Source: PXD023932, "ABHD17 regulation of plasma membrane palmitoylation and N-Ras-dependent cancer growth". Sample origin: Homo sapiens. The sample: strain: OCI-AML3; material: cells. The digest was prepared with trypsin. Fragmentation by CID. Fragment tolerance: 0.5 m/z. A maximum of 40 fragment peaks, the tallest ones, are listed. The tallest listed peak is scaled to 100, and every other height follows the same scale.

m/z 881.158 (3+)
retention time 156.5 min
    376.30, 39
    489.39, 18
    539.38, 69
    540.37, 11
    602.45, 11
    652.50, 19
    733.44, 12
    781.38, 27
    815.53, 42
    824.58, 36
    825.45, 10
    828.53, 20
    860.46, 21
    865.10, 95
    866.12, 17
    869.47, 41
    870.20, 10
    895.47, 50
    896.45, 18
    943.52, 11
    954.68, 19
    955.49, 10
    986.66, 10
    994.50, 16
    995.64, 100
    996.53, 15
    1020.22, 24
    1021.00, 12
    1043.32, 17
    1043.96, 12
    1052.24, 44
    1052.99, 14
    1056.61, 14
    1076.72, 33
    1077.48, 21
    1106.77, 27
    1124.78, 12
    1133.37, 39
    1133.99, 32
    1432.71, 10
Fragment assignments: 376.30 (y(1)), 539.38 (y(2)), 652.50 (y(3)), 781.38 (y(4)), 895.47 (y(5)), 994.50 (y(6)), 828.53 (b(6)), 943.52 (b(7)), 1056.61 (b(8)), 1432.71 (b(11)), 824.58 (b(13) 2+), 995.64 (b(16) 2+), 1052.24 (b(17) 2+), 1133.37 (b(18) 2+), 815.53 (b(13)-H2O 2+), 865.10 (b(14)-H2O 2+), 986.66 (b(16)-H2O 2+), 1043.32 (b(17)-H2O 2+), 1124.78 (b(18)-H2O 2+), 540.37 (y(2) iso1), 896.45 (y(5) iso1)
Potential peptides:
1. [TMT6plex]-TTVLLADINDFNTVNEIYK[TMT6plex] (prob. 99%)
Elemental formula: C114[13C]8H195N25[15N]2O37
Calculated monoisotopic mass: 2640.4416 Da
Share of listed intensity explained: 66%
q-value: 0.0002
From protein: 2-iminobutanoate/2-iminopropanoate deaminase (RIDA, P52758)
Protein positions: 79-97